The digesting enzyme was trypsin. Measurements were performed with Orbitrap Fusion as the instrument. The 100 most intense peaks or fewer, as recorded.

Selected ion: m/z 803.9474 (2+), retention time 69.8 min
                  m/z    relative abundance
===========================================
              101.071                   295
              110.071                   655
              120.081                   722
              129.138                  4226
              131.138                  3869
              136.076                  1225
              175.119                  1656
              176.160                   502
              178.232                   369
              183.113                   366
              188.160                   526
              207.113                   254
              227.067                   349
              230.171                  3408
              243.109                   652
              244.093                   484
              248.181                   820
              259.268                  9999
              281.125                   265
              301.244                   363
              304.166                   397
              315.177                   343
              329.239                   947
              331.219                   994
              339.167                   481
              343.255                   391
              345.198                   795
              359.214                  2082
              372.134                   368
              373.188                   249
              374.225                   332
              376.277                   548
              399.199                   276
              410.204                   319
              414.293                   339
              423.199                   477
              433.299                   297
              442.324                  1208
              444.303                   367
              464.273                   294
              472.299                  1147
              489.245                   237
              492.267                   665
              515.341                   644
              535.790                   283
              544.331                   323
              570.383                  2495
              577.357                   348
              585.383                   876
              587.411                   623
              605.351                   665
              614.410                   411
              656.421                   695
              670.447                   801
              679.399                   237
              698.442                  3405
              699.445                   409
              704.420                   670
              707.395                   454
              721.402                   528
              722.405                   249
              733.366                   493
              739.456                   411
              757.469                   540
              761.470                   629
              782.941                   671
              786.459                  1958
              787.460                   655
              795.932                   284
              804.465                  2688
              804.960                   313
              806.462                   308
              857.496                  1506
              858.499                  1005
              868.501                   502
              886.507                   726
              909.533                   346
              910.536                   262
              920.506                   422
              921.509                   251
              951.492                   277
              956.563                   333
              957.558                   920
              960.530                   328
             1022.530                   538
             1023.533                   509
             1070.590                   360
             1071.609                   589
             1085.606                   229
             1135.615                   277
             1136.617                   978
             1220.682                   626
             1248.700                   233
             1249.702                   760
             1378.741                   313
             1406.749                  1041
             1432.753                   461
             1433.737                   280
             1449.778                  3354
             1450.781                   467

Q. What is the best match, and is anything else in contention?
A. [+229.1629]-EILATEAQLSFR, good, 90%

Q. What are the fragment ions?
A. immonium Q (101.071), immonium F (120.081), tag reporter (129.138), tag reporter (131.138), y1 (175.119), intact tag (230.171), a1 (331.219), b1 (359.214), a2 (444.303), b2 (472.299), b3 (585.383), b4 (656.421), y6 (721.402), y6 13C (722.405), b5-H2O (739.456), b5 (757.469), b6-H2O (868.501), b6 (886.507), y8 (951.492), b7 (957.558), y9 (1022.530), y9 13C (1023.533), b8 (1085.606), y10 (1135.615), y11 (1248.700)

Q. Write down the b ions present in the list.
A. b1, b2, b3, b4, b5, b6, b7 and b8.

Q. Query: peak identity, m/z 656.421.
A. The peak at m/z 656.421 belongs to b4, i.e. the first 4 residues (EILA), charge 1+.

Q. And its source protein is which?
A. Protein translocase subunit SecDF (secDF, O32047), residues 105 to 116.